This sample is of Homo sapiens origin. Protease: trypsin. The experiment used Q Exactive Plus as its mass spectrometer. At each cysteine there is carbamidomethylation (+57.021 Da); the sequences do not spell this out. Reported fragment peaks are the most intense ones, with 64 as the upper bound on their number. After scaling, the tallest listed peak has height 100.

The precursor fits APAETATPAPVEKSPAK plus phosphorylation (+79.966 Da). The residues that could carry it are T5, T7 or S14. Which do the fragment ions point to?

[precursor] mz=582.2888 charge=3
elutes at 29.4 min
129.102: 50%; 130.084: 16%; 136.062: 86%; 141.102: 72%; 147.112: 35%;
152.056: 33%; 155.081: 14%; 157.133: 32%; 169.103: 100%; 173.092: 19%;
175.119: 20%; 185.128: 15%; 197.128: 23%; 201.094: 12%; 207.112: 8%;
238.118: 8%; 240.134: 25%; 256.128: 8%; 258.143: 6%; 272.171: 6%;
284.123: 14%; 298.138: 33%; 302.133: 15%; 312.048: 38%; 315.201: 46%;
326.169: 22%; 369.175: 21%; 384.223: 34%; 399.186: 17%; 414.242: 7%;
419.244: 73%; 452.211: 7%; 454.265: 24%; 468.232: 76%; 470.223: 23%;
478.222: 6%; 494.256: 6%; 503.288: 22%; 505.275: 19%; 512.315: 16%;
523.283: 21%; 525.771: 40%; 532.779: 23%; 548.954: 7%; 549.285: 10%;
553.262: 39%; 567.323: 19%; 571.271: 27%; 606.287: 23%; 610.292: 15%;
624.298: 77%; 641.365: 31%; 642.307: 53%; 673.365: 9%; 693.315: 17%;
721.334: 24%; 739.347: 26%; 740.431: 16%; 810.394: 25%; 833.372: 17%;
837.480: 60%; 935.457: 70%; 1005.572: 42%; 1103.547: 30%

Modified at S14: APAETATPAPVEKS[Phospho]PAK. Ion(s) y8^2 at 468.232, b7 at 642.307 and y8 at 935.457: match for S14, no match for T7. It is S14, and not T5, that fits y8^2 at 468.232, b7 at 642.307 and y8 at 935.457.

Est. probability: 95%
Fragment annotation:
624.298,b7-H2O
468.232,y8^2
419.244,y8-H3PO4^2
141.102,a2
935.457,y8
837.480,y8-H3PO4
642.307,b7
129.102,y1-H2O
315.201,y3
1005.572,y10-H3PO4
147.112,y1
384.223,y4-H3PO4
298.138,PAE internal
641.365,y6-H3PO4
1103.547,y10
571.271,PAETAT internal
240.134,b3
810.394,b9
454.265,PVEK internal
197.128,PV internal
470.223,b5
326.169,PVE internal
503.288,y10-H3PO4^2
369.175,b4
173.092,TA internal
399.186,PAET internal
130.084,y1-NH3
740.431,y7-H3PO4
512.315,y5-H3PO4
610.292,y5
302.133,AET internal
284.123,AET-H2O internal
155.081,TA-H2O internal
452.211,b5-H2O
494.256,PAPVE internal
258.143,EK internal